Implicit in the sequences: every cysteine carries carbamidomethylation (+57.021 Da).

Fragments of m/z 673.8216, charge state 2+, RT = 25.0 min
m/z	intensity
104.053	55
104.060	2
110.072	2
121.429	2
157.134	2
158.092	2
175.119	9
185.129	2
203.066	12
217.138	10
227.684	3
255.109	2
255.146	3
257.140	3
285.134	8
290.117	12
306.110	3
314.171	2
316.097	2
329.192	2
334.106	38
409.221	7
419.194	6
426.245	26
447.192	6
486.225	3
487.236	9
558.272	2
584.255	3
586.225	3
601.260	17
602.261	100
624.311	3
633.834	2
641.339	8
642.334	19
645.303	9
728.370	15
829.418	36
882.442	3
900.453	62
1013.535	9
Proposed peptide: SDMIATSSQPGPR [90%]
Modifications: none; Molecular formula: C54H91N17O21S; Measured neutral mass: 1345.629 Da
What each peak is: 900.453: y9 | 104.053: Imm-M | 334.106: b3 | 829.418: y8 | 426.245: y4 | 601.260: b6-H2O | 728.370: y7 | 203.066: b2 | 175.119: y1 | 1013.535: y10 | 641.339: y6 | 409.221: y4-NH3 | 419.194: a4 | 447.192: b4 | 624.311: y6-NH3 | 255.146: y2-NH3 | 306.110: a3 | 882.442: y9-H2O | 316.097: b3-H2O | 329.192: y3 | 157.134: internal IA-CO | 158.092: y1-NH3 | 185.129: internal IA

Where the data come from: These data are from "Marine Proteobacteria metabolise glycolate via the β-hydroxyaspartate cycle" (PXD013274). The biological source of the sample is Paracoccus denitrificans PD1222. Sample conditions: strain: PD1222; material: cells; time: mid-exponential phase; extract: SDS lysate, tryptic peptides (SP3). Digested with trypsin. These spectra were measured on Q Exactive.